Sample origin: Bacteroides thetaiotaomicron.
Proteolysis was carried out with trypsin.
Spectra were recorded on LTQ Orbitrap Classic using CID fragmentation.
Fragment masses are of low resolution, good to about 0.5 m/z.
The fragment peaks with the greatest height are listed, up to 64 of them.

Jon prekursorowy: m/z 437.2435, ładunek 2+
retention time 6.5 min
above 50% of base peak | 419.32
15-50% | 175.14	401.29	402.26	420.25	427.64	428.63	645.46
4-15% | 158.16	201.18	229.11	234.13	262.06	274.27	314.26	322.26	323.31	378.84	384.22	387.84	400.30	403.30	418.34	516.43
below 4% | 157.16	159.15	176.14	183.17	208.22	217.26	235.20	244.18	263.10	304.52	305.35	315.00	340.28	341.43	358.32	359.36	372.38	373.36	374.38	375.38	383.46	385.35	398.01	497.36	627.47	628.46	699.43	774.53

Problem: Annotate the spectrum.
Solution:
y1 +R: 175.14
y2 +V: 274.27
y4 +NK: 516.43
y5 +E: 645.46
y6 +E: 774.53
y6++: 387.84
b2 +VE: 229.11
b3 +E: 358.32
b6 +NKV: 699.43
y1-NH3: 158.16
y3-H2O: 384.22
y5-H2O++: 314.26
y6-H2O++: 378.84
b3-H2O: 340.28
a2: 201.18
b3 M+1: 359.36

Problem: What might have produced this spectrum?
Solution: VEENKVR, high, 99%

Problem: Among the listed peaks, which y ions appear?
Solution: y1, y2, y4, y5 and y6.

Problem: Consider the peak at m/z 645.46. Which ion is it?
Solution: m/z 645.46 is due to y5, that is, the last 5 residues (ENKVR), charge 1+.

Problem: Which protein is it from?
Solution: Copper resistance protein NlpE (PO127_03220, A0AAP3SAW8), residues 116 to 122 (shared; other genes: 3).